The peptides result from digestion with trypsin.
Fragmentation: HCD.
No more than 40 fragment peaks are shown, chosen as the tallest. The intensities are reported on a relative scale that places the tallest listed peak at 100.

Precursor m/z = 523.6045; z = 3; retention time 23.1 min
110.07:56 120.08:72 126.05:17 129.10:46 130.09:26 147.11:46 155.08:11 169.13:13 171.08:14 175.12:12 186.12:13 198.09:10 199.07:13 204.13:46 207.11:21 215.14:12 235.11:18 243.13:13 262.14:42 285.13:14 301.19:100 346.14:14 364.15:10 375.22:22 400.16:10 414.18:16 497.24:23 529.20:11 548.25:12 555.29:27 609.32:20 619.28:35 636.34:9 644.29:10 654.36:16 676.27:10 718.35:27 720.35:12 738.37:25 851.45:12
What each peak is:
mz,ion
147.11,y1
262.14,y2
375.22,y3
609.32,y5
738.37,y6
851.45,y7
186.12,b2
548.25,b6
619.28,b7
718.35,b8
129.10,y1-H2O
130.09,y1-NH3
720.35,y6-H2O
555.29,b7-CH4SO
654.36,b8-CH4SO
346.14,internal-ESF-H2O
364.15,internal-ESF
120.08,immonium F
Candidates, best first: {"KGM(+15.99)ASGAVIESFLDK": 0.99}
Mods: oxidation on M3; Molecular formula: C68H113N17O23S; Calculated mass: 1567.7916 Da; Precursor mass error: +0.0 ppm; Bond coverage: 9 of 14; Measured neutral mass: 1567.792 Da; Stretches of unproven order: K1-G2, M3-G6, S11-F12